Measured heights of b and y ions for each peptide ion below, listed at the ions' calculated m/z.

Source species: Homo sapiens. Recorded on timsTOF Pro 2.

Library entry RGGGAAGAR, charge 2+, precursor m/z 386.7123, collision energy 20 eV
(246.156;123) <y(2)>
(328.173;170) <b(4)>
(374.215;368) <y(4)>
(399.210;147) <b(5)>
(445.252;1000) <y(5)>
(527.268;179) <b(7)>
(598.306;201) <b(8)>

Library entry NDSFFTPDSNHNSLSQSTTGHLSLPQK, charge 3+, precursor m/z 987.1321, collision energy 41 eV
(317.109;390) <b(3)>
(440.256;1000) <y(8)^2>
(464.178;822) <b(4)>
(611.246;839) <b(5)>
(685.424;704) <y(6)>
(712.294;491) <b(6)>
(822.483;915) <y(7)>
(1018.511;534) <y(19)^2>
(1076.025;627) <y(20)^2>
(1124.551;720) <y(21)^2>
(1168.632;381) <y(11)>
(1175.075;517) <y(22)^2>
(1248.609;941) <y(23)^2>

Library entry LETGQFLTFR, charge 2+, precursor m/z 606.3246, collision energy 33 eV
(243.134;114) <b(2)>
(322.187;183) <y(2)>
(423.235;319) <y(3)>
(529.262;185) <b(5)>
(536.319;608) <y(4)>
(676.330;153) <b(6)>
(683.388;811) <y(5)>
(811.446;239) <y(6)>
(868.468;1000) <y(7)>
(890.462;194) <b(8)>
(969.515;879) <y(8)>
(1037.530;179) <b(9)>
(1098.558;147) <y(9)>

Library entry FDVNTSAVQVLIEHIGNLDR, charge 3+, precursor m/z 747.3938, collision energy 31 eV
(263.103;804) <b(2)>
(362.171;481) <b(3)>
(412.722;446) <y(7)^2>
(476.214;380) <b(4)>
(533.786;285) <y(9)^2>
(574.294;299) <y(5)>
(577.262;465) <b(5)>
(590.328;462) <y(10)^2>
(639.862;285) <y(11)^2>
(664.294;253) <b(6)>
(687.378;519) <y(6)>
(703.891;492) <y(12)^2>
(735.331;220) <b(7)>
(753.425;454) <y(13)^2>
(777.402;288) <b(14)^2>
(788.944;628) <y(14)^2>
(824.437;185) <y(7)>
(832.460;853) <y(15)^2>
(833.944;60) <b(15)^2>
(834.399;245) <b(8)>
(882.984;628) <y(16)^2>
(940.005;1000) <y(17)^2>
(953.480;416) <y(8)>
(962.458;250) <b(9)>
(989.539;446) <y(18)^2>
(1047.053;690) <y(19)^2>
(1061.526;166) <b(10)>
(1066.564;277) <y(9)>
(1179.648;296) <y(10)>
(1278.716;52) <y(11)>
(1406.775;174) <y(12)>
(1505.844;207) <y(13)>

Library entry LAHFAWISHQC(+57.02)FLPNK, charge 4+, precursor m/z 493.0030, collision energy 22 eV
(322.187;311) <b(3)>
(358.208;357) <y(3)>
(363.690;592) <b(6)^2>
(420.232;304) <b(7)^2>
(469.256;205) <b(4)>
(471.293;392) <y(4)>
(522.258;436) <y(8)^2>
(540.293;203) <b(5)>
(565.774;534) <y(9)^2>
(596.307;385) <b(10)^2>
(618.361;327) <y(5)>
(622.316;1000) <y(10)^2>
(676.322;463) <b(11)^2>
(715.356;334) <y(11)^2>
(726.372;256) <b(6)>
(749.856;504) <b(12)^2>
(778.392;273) <y(6)>
(824.409;347) <y(13)^2>
(906.450;251) <y(7)>
(926.488;448) <b(8)>

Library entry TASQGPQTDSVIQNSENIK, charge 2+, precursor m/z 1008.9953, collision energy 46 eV
(374.240;505) <y(3)>
(388.183;495) <b(4)>
(445.204;1000) <b(5)>
(503.282;484) <y(4)>
(542.257;823) <b(6)>
(590.314;409) <y(5)>
(670.315;328) <b(7)>
(704.357;441) <y(6)>
(771.363;425) <b(8)>
(832.416;661) <y(7)>
(886.390;376) <b(9)>
(945.500;237) <y(8)>
(973.422;237) <b(10)>
(1044.568;285) <y(9)>
(1131.600;333) <y(10)>
(1246.627;247) <y(11)>